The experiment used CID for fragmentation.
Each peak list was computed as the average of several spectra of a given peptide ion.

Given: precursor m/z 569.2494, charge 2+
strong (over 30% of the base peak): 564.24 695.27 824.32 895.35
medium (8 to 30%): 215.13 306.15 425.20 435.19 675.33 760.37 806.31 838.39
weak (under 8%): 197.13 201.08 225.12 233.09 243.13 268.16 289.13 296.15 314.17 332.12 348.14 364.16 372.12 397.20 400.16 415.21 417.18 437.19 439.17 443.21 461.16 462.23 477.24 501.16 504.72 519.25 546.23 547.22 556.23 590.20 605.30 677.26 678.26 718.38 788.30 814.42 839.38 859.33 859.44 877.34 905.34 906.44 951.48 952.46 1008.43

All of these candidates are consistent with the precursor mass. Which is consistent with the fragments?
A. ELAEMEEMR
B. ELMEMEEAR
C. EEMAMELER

The answer is ELAEMEEMR, option A.

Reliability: 0.99
Assigned peaks: y2 at 306.15; y3 at 435.19; y4 at 564.24; y5 at 695.27; y5++ at 348.14; y6 at 824.32; y7 at 895.35; y8 at 1008.43; y8++ at 504.72; b2 at 243.13; b3 at 314.17; b4 at 443.21; y2-NH3 at 289.13; y3-H2O at 417.18; y4-H2O at 546.23; y5-H2O at 677.26; y5-NH3 at 678.26; y6-H2O at 806.31; y7-H2O at 877.34; y7-H2O++ at 439.17; b2-H2O at 225.12; b3-H2O at 296.15; b4-H2O at 425.20; b5-H2O at 556.23; a2 at 215.13; a4 at 415.21; AE internal at 201.08; AEM internal at 332.12; AEME internal at 461.16; y4-H2O isotope at 547.22